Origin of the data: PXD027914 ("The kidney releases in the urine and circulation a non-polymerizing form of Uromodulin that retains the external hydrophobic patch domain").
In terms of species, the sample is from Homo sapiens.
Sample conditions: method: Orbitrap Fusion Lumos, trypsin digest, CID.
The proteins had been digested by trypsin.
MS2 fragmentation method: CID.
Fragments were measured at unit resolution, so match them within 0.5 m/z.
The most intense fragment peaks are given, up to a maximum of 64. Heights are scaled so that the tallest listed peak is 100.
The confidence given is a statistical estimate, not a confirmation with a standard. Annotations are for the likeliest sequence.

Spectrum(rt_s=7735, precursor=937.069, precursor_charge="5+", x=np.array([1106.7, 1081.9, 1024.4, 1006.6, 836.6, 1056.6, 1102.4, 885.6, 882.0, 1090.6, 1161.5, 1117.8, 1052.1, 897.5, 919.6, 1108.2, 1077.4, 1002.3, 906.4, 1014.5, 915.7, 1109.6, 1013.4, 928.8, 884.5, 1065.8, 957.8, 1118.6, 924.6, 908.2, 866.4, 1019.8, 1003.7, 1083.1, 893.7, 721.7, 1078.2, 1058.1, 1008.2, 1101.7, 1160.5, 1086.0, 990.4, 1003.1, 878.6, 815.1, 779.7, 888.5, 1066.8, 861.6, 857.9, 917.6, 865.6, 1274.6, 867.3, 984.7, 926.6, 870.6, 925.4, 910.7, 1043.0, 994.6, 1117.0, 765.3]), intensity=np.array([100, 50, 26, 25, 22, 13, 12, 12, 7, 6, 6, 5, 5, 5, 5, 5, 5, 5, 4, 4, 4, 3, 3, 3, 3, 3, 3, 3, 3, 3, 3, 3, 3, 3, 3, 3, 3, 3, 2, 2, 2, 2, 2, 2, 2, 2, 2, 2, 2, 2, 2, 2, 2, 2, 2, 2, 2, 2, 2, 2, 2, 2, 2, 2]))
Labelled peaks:
- 1056.6: b(19)^2
- 1006.6: b(9)-NH3
Candidates, best first:
1) FIVTEAPQHGYLLNLDKGN(+0.98)HSITQFTQADIDDM(+15.99)KIC(+57.02)YVLR [very weak, 15%]
2) FIVTEAPQHGYLLN(+0.98)LDKGNHSITQFTQADIDDM(+15.99)KIC(+57.02)YVLR [very weak, 10%]
3) FIVTEAPQHGYLLNLDKGNHSITQ(+0.98)FTQADIDDM(+15.99)KIC(+57.02)YVLR [very weak, 5%]
4) FIVTEAPQ(+0.98)HGYLLNLDKGNHSITQFTQADIDDM(+15.99)KIC(+57.02)YVLR [very weak, 5%]
Too few site-determining ions to place the modification firmly.